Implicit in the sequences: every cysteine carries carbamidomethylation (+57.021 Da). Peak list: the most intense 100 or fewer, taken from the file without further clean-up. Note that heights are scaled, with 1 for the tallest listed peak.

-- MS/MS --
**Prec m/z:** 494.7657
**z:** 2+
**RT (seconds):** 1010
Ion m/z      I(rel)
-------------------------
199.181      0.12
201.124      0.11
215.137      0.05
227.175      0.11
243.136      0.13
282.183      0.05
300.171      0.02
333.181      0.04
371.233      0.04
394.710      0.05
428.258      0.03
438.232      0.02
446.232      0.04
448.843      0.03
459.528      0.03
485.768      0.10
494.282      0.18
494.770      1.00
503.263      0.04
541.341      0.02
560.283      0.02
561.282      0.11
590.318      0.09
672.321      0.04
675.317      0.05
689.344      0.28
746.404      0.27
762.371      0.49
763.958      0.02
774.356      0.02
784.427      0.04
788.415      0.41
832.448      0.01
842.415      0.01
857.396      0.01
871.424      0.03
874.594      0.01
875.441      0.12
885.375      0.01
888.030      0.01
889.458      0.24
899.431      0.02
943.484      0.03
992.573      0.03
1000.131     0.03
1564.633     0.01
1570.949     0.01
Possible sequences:
1. LEGVSGEVAK, probable, 95%
Mods: none | Backbone bonds with an ion: 6 of 9 | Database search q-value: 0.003 | Precursor neutral mass: 987.517 Da | Residues whose order the peaks leave open: G3-V4, G6-E7, V8-A9
Fragment ions:
- y5, 503.263
- y6, 590.318
- y8, 746.404
- y9, 875.441
- y9++, 438.232
- b2, 243.136
- b7, 672.321
- b9, 842.415
- y2-NH3, 201.124
- y4-H2O, 428.258
- a2, 215.137
- prec-H2O++, 485.768
- prec++, 494.770
Probable co-eluting peptide: VTVQDAVEK [z=2] - y5 561.282, y6 689.344, y7 788.415, y8 889.458

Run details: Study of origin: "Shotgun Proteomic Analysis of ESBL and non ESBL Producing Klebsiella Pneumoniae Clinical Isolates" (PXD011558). Source organism: Klebsiella pneumoniae subsp. pneumoniae KP5-1. Proteolysis was carried out with trypsin. Measured on TripleTOF 5600.